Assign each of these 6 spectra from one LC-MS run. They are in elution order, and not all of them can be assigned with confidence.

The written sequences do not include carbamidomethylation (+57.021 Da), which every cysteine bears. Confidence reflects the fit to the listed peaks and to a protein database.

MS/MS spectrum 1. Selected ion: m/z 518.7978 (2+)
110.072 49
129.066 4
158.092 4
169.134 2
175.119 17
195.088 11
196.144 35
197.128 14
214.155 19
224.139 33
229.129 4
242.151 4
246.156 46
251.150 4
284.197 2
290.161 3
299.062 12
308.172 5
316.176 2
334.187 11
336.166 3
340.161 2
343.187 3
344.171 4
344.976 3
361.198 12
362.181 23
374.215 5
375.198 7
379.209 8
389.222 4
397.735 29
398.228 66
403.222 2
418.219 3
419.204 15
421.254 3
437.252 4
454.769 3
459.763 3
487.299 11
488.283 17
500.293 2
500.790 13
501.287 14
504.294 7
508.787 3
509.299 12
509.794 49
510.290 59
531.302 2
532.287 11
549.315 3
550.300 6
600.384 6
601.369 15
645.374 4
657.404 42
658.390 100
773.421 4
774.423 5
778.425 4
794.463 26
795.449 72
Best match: QLHGLLQ(deam)AR, probability 0.99
Theoretical neutral mass: 1035.5825 Da
Protein match: Multiple inositol polyphosphate phosphatase 1 (MINPP1, Q9UNW1)
Measured neutral mass: 1035.581 Da
Identified fragments: imm. H = 110.072, y1-NH3 = 158.092, y1 = 175.119, HG internal = 195.088, a2 = 214.155, b2-H2O = 224.139, y2-NH3 = 229.129, b2 = 242.151, y2 = 246.156, LH internal = 251.150, GLL internal = 284.197, LHG internal = 308.172, b3-H2O = 361.198, b3-NH3 = 362.181, y3 = 375.198, b3 = 379.209, y7++ = 398.228, b4-H2O = 418.219, b4-NH3 = 419.204, LHGL internal = 421.254, y8++ = 454.769, y4 = 488.283, parent-H2O++ = 509.794, parent-NH3++ = 510.290, b5-H2O = 531.302, b5-NH3 = 532.287, b5 = 549.315, y5 = 601.369, b6-NH3 = 645.374, y6 = 658.390, b7-NH3 = 774.423, y7-NH3 = 778.425, y7 = 795.449

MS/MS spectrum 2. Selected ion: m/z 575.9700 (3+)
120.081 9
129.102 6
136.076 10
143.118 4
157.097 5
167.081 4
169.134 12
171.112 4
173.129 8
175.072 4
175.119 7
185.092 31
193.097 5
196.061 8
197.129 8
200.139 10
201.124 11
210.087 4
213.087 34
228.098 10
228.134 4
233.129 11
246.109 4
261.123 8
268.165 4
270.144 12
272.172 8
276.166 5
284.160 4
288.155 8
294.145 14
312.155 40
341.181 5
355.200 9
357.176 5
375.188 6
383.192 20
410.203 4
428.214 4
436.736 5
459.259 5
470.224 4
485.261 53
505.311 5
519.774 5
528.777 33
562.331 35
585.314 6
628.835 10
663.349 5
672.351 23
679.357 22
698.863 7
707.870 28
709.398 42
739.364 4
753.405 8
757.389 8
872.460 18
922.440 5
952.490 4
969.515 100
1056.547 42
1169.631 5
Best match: DPVASSLSPYFGTKTR, probability 0.90
Theoretical neutral mass: 1724.8733 Da
Protein match: Multiple inositol polyphosphate phosphatase 1 (MINPP1, Q9UNW1)
Measured neutral mass: 1724.888 Da
Identified fragments: imm. F = 120.081, imm. Y = 136.076, VA-CO internal = 143.118, PV-CO internal = 169.134, VA internal = 171.112, SL-CO internal = 173.129, SS internal = 175.072, y1 = 175.119, a2 = 185.092, PV internal = 197.129, SL internal = 201.124, b2 = 213.087, ASS-H2O internal = 228.098, PY-CO internal = 233.129, ASS internal = 246.109, PY internal = 261.123, PVA internal = 268.165, SSL-H2O internal = 270.144, y2 = 276.166, a3 = 284.160, SSL internal = 288.155, b3-H2O = 294.145, b3 = 312.155, y6++ = 355.200, SSLS internal = 375.188, b4 = 383.192, y7++ = 436.736, b5 = 470.224, y8++ = 485.261, y4 = 505.311, y9-H2O++ = 519.774, y9++ = 528.777, y5 = 562.331, y10++ = 585.314, y11++ = 628.835, y12-H2O++ = 663.349, y12++ = 672.351, y13-H2O++ = 698.863, y13++ = 707.870, y6 = 709.398, b8-H2O = 739.364, y7 = 872.460, y8-NH3 = 952.490, y8 = 969.515, y9 = 1056.547, y10 = 1169.631

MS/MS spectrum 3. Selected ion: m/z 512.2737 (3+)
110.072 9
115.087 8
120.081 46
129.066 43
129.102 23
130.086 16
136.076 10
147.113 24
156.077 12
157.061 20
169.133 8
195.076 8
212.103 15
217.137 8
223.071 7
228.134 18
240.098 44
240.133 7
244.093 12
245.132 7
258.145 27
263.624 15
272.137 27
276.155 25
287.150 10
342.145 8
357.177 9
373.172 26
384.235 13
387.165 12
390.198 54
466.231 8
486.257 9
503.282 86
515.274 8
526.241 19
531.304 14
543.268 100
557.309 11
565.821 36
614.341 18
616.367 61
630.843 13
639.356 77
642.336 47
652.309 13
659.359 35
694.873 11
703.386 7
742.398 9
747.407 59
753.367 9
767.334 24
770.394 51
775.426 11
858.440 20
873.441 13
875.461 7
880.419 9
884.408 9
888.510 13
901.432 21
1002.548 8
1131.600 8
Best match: EQFRVQMLLNEK, probability 0.99
Theoretical neutral mass: 1533.7973 Da
Protein match: Multiple inositol polyphosphate phosphatase 1 (MINPP1, Q9UNW1)
Measured neutral mass: 1533.799 Da
Identified fragments: imm. F = 120.081, y1-H2O = 129.102, y1-NH3 = 130.086, y1 = 147.113, ML-CO internal = 217.137, VQ internal = 228.134, b2-H2O = 240.098, NE internal = 244.093, ML internal = 245.132, y2-H2O = 258.145, b4-H2O++ = 272.137, y2 = 276.155, LNE internal = 357.177, y3-NH3 = 373.172, RVQ internal = 384.235, b3-H2O = 387.165, y3 = 390.198, y4-NH3 = 486.257, y4 = 503.282, RVQM internal = 515.274, QFRV internal = 531.304, b4-H2O = 543.268, y9-NH3++ = 557.309, y9++ = 565.821, y5 = 616.367, y10-NH3++ = 630.843, y10++ = 639.356, b5-H2O = 642.336, y11-NH3++ = 694.873, y11++ = 703.386, y6 = 747.407, b6-H2O = 770.394, y7-NH3 = 858.440, y7 = 875.461, b7-H2O = 901.432

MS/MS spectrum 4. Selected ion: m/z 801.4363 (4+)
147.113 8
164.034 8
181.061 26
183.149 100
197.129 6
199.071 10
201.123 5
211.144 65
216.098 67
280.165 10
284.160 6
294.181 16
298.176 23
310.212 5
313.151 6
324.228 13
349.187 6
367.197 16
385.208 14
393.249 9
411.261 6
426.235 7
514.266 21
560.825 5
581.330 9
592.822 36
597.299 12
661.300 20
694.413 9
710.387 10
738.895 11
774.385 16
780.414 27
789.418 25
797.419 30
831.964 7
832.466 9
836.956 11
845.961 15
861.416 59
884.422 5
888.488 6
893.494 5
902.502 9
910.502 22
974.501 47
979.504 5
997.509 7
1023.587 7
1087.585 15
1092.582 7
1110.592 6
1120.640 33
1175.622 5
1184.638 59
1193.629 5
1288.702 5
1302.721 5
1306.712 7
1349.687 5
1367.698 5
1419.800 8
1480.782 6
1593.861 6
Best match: SQPISSPVILQFGHAETLLPLLSLM(ox)GYFK, probability 0.90
Theoretical neutral mass: 3201.7148 Da
Protein match: Multiple inositol polyphosphate phosphatase 1 (MINPP1, Q9UNW1)
Measured neutral mass: 3201.716 Da
Identified fragments: y1 = 147.113, b2-NH3 = 199.071, b2 = 216.098, PIS-H2O internal = 280.165, SPV internal = 284.160, y2 = 294.181, PIS internal = 298.176, PVI internal = 310.212, b3 = 313.151, LLP internal = 324.228, PISS internal = 385.208, PLLS internal = 411.261, b4 = 426.235, y4 = 514.266, y10-CH4SO++ = 560.825, PISSPV internal = 581.330, y10++ = 592.822, y5-CH4SO = 597.299, y5 = 661.300, y6-CH4SO = 710.387, y6 = 774.385, y7-CH4SO = 797.419, y7 = 861.416, y8-CH4SO = 910.502, y8 = 974.501, y9-CH4SO = 1023.587, y9 = 1087.585, y10-CH4SO = 1120.640, y10 = 1184.638

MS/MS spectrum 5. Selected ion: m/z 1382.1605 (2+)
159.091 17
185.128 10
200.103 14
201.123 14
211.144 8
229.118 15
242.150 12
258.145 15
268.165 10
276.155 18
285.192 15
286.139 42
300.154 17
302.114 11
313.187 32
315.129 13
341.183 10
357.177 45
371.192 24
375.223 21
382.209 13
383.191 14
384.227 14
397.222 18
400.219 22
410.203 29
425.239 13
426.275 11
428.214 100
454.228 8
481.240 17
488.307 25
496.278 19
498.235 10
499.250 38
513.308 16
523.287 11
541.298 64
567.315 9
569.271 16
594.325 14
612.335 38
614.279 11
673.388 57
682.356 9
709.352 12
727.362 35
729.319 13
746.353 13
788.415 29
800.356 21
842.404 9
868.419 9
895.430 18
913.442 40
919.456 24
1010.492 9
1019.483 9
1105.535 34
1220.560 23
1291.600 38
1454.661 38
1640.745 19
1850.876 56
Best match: DLGAALADWPLWYADWMDGQLVEK, probability 0.99
Theoretical neutral mass: 2762.3050 Da
Protein match: Multiple inositol polyphosphate phosphatase 1 (MINPP1, Q9UNW1)
Measured neutral mass: 2762.306 Da
Identified fragments: imm. W = 159.091, AL internal = 185.128, GAA internal = 200.103, a2 = 201.123, PL internal = 211.144, b2 = 229.118, QL internal = 242.150, a3 = 258.145, y2 = 276.155, b3 = 286.139, LAD internal = 300.154, DW internal = 302.114, LGAA internal = 313.187, b4 = 357.177, ALAD internal = 371.192, y3 = 375.223, WPL internal = 397.222, a5 = 400.219, b5-H2O = 410.203, b5 = 428.214, y4 = 488.307, b6-H2O = 523.287, b6 = 541.298, b7-H2O = 594.325, b7 = 612.335, y6 = 673.388, b8-H2O = 709.352, b8 = 727.362, PLWYAD internal = 746.353, y7 = 788.415, b9-H2O = 895.430, b9 = 913.442, y8 = 919.456, b10 = 1010.492, y9 = 1105.535, y10 = 1220.560, y11 = 1291.600, y12 = 1454.661, y13 = 1640.745, y15 = 1850.876

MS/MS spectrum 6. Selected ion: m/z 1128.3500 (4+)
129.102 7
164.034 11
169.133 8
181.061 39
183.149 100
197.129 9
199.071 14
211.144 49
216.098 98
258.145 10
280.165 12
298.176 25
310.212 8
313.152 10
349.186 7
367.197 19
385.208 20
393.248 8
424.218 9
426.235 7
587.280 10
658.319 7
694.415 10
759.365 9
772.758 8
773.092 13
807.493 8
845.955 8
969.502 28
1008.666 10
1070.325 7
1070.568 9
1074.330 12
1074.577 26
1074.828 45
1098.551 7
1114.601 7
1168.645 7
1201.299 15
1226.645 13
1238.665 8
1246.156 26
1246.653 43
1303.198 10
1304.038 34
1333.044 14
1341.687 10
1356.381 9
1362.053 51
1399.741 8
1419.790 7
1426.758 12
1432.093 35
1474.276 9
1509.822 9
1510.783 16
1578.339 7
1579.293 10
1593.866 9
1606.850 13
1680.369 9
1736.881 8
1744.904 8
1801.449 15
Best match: SQPISSPVILQ(deam)FGHAETLLPLLSLMGYFKDKEPLTAYNYK, probability 0.50; or SQPISSPVILQFGHAETLLPLLSLMGYFKDKEPLTAYNYK via the M+1 peak, probability 0.40
Protein match: Multiple inositol polyphosphate phosphatase 1 (MINPP1, Q9UNW1)
Measured neutral mass: 4509.371 Da
Identified fragments, taking the likeliest candidate: y1-H2O = 129.102, b2-NH3 = 199.071, b2 = 216.098, PIS-H2O internal = 280.165, PIS internal = 298.176, PVI internal = 310.212, b3 = 313.152, PISS internal = 385.208, y3 = 424.218, b4 = 426.235, y4 = 587.280, y5 = 658.319, y6 = 759.365, y8 = 969.502, y38++++ = 1074.577, y38++++ 13C = 1074.828, y9 = 1098.551, y31+++ = 1201.299, y10 = 1226.645, y21++ = 1246.156, y21++ 13C = 1246.653, y11 = 1341.687, y25++ = 1474.276, y26++ = 1509.822, y27++ = 1578.339, y28++ = 1606.850, y29++ = 1680.369, y30++ = 1744.904, y31++ = 1801.449

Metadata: The sample under study is from Homo sapiens. Digestion was done with trypsin. Frag. method: HCD.